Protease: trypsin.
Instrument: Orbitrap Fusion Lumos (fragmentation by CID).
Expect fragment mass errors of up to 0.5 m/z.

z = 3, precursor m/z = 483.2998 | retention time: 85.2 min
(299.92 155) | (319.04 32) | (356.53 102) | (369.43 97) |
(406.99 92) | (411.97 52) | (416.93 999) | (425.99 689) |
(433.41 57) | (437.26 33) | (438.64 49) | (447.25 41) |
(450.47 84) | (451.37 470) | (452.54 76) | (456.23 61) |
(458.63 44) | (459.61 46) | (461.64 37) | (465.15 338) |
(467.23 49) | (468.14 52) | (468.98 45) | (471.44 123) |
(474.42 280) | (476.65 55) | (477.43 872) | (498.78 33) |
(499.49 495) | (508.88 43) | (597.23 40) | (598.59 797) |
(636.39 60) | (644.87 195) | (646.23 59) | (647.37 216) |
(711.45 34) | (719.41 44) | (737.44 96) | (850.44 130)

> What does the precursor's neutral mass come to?
It is 1446.878 Da, since (m/z − 1.00728) × 3 gives that value.

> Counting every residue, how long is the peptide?
7 residues long.

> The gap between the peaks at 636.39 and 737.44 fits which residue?
Here the gap is 101.05, a match for threonine (T) with its residue mass of 101.05.

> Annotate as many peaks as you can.
451.37 = y1 | 598.59 = y2 | 299.92 = y2++ | 711.45 = y3 | 356.53 = y3++ | 406.99 = y4++ | 498.78 = y6++ | 636.39 = b3 | 737.44 = b4 | 369.43 = b4++ | 850.44 = b5 | 425.99 = b5++ | 719.41 = b4-H2O | 416.93 = b5-H2O++ | 477.43 = precursor-H2O+++ | 452.54 = y1 iso1

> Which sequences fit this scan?
[TMTpro]-M[Oxidation]LATLFK[TMTpro], confident

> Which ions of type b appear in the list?
b3, b4 and b5.